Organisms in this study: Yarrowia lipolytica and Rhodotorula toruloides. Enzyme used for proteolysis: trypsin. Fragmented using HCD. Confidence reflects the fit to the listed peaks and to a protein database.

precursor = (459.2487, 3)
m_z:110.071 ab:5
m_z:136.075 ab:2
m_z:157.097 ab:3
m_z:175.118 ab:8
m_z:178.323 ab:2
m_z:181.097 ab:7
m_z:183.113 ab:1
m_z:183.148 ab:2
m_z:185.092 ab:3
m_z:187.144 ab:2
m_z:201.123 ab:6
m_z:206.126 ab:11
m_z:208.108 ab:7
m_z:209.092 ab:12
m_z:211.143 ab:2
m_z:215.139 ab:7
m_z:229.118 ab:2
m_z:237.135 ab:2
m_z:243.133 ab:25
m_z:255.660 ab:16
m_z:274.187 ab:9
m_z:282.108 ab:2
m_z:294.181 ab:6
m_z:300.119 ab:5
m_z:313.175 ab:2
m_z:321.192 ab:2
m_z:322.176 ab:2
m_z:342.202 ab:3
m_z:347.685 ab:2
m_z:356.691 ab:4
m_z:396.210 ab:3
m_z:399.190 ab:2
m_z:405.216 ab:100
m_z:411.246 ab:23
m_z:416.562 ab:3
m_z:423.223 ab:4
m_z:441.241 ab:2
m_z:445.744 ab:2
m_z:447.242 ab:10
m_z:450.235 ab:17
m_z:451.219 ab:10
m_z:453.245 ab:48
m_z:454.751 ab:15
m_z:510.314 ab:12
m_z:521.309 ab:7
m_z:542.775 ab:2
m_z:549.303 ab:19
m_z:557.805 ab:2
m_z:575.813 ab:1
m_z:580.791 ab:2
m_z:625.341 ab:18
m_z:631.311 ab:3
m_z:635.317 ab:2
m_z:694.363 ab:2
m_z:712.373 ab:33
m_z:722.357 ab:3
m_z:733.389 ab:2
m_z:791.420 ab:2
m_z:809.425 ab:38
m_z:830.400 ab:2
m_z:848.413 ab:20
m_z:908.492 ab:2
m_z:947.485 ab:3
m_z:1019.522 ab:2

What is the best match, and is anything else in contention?
- QPLEVPSDVHVR | very strong

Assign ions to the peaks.
imm. H	110.071
internal PS-CO	157.097
y1	175.118
internal PL-CO	183.148
internal PS	185.092
internal EV-CO	201.123
y3^2+	206.126
b2-H2O	208.108
b2-NH3	209.092
internal PL	211.143
internal LE-CO	215.139
internal EV	229.118
internal VH	237.135
internal LE	243.133
y4^2+	255.660
y2	274.187
internal PSD-H2O	282.108
internal PSD	300.119
y5^2+	313.175
b3-H2O	321.192
b3-NH3	322.176
internal LEV	342.202
y6-H2O^2+	347.685
y6^2+	356.691
y7-H2O^2+	396.210
internal VPSD	399.190
y7^2+	405.216
y3	411.246
y11^3+	416.562
y8-H2O^2+	445.744
b4-H2O	450.235
b4-NH3	451.219
prec-H2O^3+	453.245
y8^2+	454.751
y4	510.314
b10-H2O^2+	542.775
b5-H2O	549.303
y10^2+	575.813
y5	625.341
internal PSDVHV	635.317
y6-H2O	694.363
y6	712.373
b7-H2O	733.389
y7-H2O	791.420
y7	809.425
b8-H2O	848.413
y8	908.492
b9-H2O	947.485
y9-H2O	1019.522